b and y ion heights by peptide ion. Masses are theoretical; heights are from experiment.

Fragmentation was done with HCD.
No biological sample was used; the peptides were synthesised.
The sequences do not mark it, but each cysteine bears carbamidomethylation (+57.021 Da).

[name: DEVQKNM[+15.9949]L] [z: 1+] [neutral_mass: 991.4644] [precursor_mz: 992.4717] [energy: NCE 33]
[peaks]
(245.077, 1.00) <b2>
(344.145, 0.61) <b3>
(472.204, 0.22) <b4>
(521.275, 0.56) <y4>
(649.334, 0.22) <y5>
(714.342, 0.46) <b6>
END

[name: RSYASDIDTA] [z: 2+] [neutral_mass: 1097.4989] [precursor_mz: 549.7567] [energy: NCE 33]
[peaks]
(191.103, 0.34) <y2>
(244.140, 0.01) <b2>
(283.140, 0.01) <b5^2+>
(306.130, 0.03) <y3>
(340.654, 0.01) <b6^2+>
(397.196, 0.01) <b7^2+>
(407.204, 0.04) <b3>
(419.214, 0.01) <y4>
(454.709, 0.01) <b8^2+>
(478.241, 0.10) <b4>
(505.233, 0.04) <b9^2+>
(565.273, 0.08) <b5>
(680.300, 1.00) <b6>
(793.384, 0.25) <b7>
(908.411, 0.67) <b8>
(1009.458, 0.02) <b9>
END

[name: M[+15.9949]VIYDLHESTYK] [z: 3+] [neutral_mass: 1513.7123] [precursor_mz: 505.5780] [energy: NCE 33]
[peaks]
(147.113, 0.64) <y1>
(247.111, 0.41) <b2>
(310.176, 0.25) <y2>
(360.195, 0.27) <b3>
(382.682, 0.83) <y6^2+>
(411.224, 0.10) <y3>
(439.224, 0.98) <y7^2+>
(496.738, 0.44) <y8^2+>
(498.256, 0.38) <y4>
(552.755, 0.01) <b9^2+>
(578.269, 1.00) <y9^2+>
(627.298, 0.75) <y5>
(634.812, 0.46) <y10^2+>
(638.285, 0.04) <b5>
(684.346, 0.05) <y11^2+>
(751.370, 0.04) <b6>
(764.357, 0.50) <y6>
(877.441, 0.19) <y7>
(992.468, 0.36) <y8>
(1104.503, 0.02) <b9>
(1155.532, 0.20) <y9>
END

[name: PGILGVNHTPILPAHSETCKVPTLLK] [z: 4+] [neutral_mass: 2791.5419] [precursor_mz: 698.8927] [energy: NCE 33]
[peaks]
(147.113, 0.37) <y1>
(155.081, 1.00) <b2>
(260.197, 0.29) <y2>
(268.166, 0.76) <b3>
(373.281, 0.05) <y3>
(381.250, 0.20) <b4>
(394.724, 0.44) <b8^2+>
(438.271, 0.07) <b5>
(445.248, 0.55) <b9^2+>
(530.315, 0.04) <y9^2+>
(537.340, 0.06) <b6>
(550.317, 0.07) <b11^2+>
(571.381, 0.62) <y5>
(635.361, 0.11) <y17^3+>
(638.352, 0.10) <y11^2+>
(651.382, 0.16) <b7>
(670.450, 0.10) <y6>
(706.882, 0.14) <y12^2+>
(742.401, 0.12) <y13^2+>
(788.441, 0.16) <b8>
(790.927, 0.82) <y14^2+>
(804.774, 0.09) <y22^3+>
(842.468, 0.13) <y23^3+>
(847.469, 0.19) <y15^2+>
(889.489, 0.18) <b9>
(899.170, 0.07) <y25^3+>
(952.537, 0.68) <y17^2+>
(1003.061, 0.08) <y18^2+>
(1059.623, 0.10) <y9>
(1212.710, 0.07) <b12>
(1275.698, 0.13) <y11>
(1580.846, 0.05) <y14>
END

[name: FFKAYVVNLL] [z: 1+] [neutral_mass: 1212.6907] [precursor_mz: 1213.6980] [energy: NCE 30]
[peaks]
(245.186, 0.02) <y2>
(295.144, 0.14) <b2>
(359.229, 0.04) <y3>
(423.239, 0.23) <b3>
(494.276, 0.82) <b4>
(657.340, 0.77) <b5>
(756.408, 1.00) <b6>
(855.476, 0.61) <b7>
(919.561, 0.08) <y8>
(969.519, 0.20) <b8>
(1082.603, 0.29) <b9>
END

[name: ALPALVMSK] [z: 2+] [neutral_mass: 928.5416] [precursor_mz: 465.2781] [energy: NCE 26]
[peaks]
(147.113, 0.06) <y1>
(185.128, 0.10) <b2>
(234.145, 0.02) <y2>
(282.181, 0.02) <b3>
(365.185, 0.02) <y3>
(373.217, 1.00) <y7^2+>
(429.760, 0.01) <y8^2+>
(464.254, 0.03) <y4>
(577.338, 0.09) <y5>
(648.375, 0.07) <y6>
(745.428, 0.40) <y7>
END

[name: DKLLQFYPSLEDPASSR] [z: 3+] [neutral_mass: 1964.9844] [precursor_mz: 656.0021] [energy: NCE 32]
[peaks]
(175.119, 0.03) <y1>
(244.129, 0.03) <b2>
(259.140, 0.22) <y5^2+>
(262.151, 0.02) <y2>
(299.682, 0.01) <b5^2+>
(316.654, 0.02) <y6^2+>
(349.183, 0.06) <y3>
(357.213, 0.04) <b3>
(373.216, 0.01) <b6^2+>
(420.220, 0.09) <y4>
(437.717, 0.01) <y8^2+>
(454.747, 0.01) <b7^2+>
(470.297, 0.05) <b4>
(517.273, 1.00) <y5>
(529.759, 0.16) <y10^2+>
(546.790, 0.01) <b9^2+>
(598.356, 0.07) <b5>
(611.291, 0.02) <y11^2+>
(632.300, 0.21) <y6>
(745.424, 0.15) <b6>
(761.342, 0.20) <y7>
(874.427, 0.08) <y8>
(908.488, 0.12) <b7>
(961.458, 0.10) <y9>
(1005.540, 0.01) <b8>
(1058.511, 0.16) <y10>
(1092.572, 0.04) <b9>
(1205.656, 0.01) <b10>
(1221.575, 0.01) <y11>
(1334.699, 0.01) <b11>
(1449.726, 0.01) <b12>
END

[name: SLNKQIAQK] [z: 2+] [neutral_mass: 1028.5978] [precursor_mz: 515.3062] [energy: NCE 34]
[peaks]
(147.113, 1.00) <y1>
(201.123, 0.14) <b2>
(230.150, 0.21) <y4^2+>
(275.171, 0.06) <y2>
(315.166, 0.03) <b3>
(346.208, 0.16) <y3>
(358.227, 0.03) <y6^2+>
(415.248, 0.15) <y7^2+>
(443.261, 0.11) <b4>
(459.293, 0.10) <y4>
(471.790, 0.06) <y8^2+>
(571.320, 0.13) <b5>
(587.351, 0.12) <y5>
(684.404, 0.08) <b6>
(715.446, 0.13) <y6>
(829.489, 0.24) <y7>
END